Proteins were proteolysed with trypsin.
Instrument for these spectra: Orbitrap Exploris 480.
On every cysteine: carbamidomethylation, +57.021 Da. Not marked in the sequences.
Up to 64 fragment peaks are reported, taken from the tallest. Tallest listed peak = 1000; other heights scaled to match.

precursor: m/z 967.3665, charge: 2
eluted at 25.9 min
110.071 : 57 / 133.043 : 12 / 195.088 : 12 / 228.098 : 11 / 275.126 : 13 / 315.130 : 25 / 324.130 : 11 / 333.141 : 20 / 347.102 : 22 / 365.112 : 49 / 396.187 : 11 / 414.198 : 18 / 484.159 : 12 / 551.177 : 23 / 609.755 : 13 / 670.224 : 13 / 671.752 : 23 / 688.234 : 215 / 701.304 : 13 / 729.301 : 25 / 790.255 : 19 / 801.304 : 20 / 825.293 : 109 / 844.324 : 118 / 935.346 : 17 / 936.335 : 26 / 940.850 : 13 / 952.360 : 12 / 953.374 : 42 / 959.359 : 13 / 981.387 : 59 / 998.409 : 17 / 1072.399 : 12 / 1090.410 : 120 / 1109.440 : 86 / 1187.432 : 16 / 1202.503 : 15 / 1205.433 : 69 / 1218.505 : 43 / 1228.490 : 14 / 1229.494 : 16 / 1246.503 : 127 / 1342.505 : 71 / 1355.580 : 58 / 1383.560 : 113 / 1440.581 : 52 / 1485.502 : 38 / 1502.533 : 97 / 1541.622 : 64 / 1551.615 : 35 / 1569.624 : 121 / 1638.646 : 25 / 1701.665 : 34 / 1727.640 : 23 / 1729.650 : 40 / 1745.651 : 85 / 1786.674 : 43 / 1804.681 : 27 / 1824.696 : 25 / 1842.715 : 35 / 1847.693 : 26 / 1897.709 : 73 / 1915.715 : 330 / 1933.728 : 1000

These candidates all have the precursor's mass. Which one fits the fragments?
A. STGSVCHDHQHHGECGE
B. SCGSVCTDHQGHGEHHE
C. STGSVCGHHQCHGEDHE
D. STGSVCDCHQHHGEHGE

STGSVCHDHQHHGECGE, option A.

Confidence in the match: 99%
Peak labels: {"y3": 365.112, "y5": 551.177, "y6": 688.234, "y7": 825.293, "y9": 1090.410, "y10": 1205.433, "y11": 1342.505, "y11²⁺": 671.752, "y12": 1502.533, "y13²⁺": 801.304, "y15": 1745.651, "b4": 333.141, "b7": 729.301, "b8": 844.324, "b9": 981.387, "b10": 1109.440, "b11": 1246.503, "b12": 1383.560, "b13": 1440.581, "b14": 1569.624, "b15": 1729.650, "b16": 1786.674, "y3-H2O": 347.102, "y6-H2O": 670.224, "y8-H2O": 935.346, "y8-NH3": 936.335, "y9-H2O": 1072.399, "y10-H2O": 1187.432, "y12-NH3": 1485.502, "y15-H2O": 1727.640, "b3-H2O": 228.098, "b4-H2O": 315.130, "b5-H2O": 414.198, "b11-H2O": 1228.490, "b14-H2O": 1551.615, "a7": 701.304, "a11": 1218.505, "a14": 1541.622, "a15": 1701.665, "precursor": 1933.728, "internal-HG": 195.088, "internal-HH": 275.126, "internal-HGE": 324.130, "internal-HGEC": 484.159, "imm. H": 110.071, "imm. C(cam)": 133.043, "b11-H2O iso1": 1229.494}